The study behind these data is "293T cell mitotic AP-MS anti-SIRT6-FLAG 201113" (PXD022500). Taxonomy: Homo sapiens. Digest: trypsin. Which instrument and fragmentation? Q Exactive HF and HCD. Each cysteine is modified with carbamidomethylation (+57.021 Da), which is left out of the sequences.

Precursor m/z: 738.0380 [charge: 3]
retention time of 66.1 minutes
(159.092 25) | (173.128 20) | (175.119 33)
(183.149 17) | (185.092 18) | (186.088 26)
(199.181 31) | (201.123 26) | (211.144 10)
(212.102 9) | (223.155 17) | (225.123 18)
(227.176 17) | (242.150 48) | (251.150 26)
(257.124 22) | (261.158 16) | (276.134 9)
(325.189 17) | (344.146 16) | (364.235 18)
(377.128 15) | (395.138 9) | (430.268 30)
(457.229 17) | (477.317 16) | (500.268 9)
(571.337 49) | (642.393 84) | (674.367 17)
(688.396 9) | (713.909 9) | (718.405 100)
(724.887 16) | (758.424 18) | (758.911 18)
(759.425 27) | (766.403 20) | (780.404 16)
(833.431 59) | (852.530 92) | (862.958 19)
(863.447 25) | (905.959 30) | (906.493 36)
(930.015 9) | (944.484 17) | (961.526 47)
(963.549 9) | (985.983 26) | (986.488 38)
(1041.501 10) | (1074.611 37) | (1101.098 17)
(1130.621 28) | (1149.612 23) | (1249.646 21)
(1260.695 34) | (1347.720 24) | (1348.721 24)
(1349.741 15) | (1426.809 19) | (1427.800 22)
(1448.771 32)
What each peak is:
ion	m/z
y1	175.12
y4	571.34
y5	718.41
y6	833.43
y7	961.53
y8	1074.61
y9	1260.70
y10	1347.72
y10(2+)	674.37
y11	1448.77
y11(2+)	724.89
y15(2+)	985.98
b2	242.15
y12-17(2+)	780.40
y16-17(2+)	1041.50
b2-17	225.12
int CSF-18	377.13
int CSF	395.14
immonium W	159.09
y15(2+) isotope	986.49
y10 isotope	1348.72
Ranking:
  LQCSFQTSWLKDFPWLR, 99%
Mods: only the fixed ones
Elemental formula: C104H150N26O26S
Precursor mass error: -0.6 ppm
Matched intensity: 42%
Cleavages seen: 10 of 16
Taxon: Homo sapiens
Precursor neutral mass: 2211.092 Da
Stretches of unproven order: L1-Q2, C3-Q6, P14-L16